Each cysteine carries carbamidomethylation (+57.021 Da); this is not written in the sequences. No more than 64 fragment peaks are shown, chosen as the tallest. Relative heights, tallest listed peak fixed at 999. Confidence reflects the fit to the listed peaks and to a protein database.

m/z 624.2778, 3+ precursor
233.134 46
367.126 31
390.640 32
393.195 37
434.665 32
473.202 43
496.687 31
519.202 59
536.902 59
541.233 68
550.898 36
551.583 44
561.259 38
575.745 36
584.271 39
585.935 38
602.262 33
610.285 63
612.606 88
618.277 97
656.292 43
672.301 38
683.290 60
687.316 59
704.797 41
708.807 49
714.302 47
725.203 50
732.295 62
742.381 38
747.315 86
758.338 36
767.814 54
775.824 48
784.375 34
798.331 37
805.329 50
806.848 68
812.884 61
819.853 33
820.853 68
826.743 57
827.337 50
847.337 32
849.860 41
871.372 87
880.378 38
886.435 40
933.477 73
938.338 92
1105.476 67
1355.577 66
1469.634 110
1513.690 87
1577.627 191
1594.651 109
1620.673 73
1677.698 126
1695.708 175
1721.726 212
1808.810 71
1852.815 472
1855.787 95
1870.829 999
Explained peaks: none
Leading candidate: unidentified

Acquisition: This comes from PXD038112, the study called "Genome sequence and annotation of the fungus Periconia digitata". Material from Periconia digitata was analysed. Sample details: strain: Y3 (CNCM I-4278); material: mycelium. Protease for the digest: trypsin. Instrument | timsTOF Pro.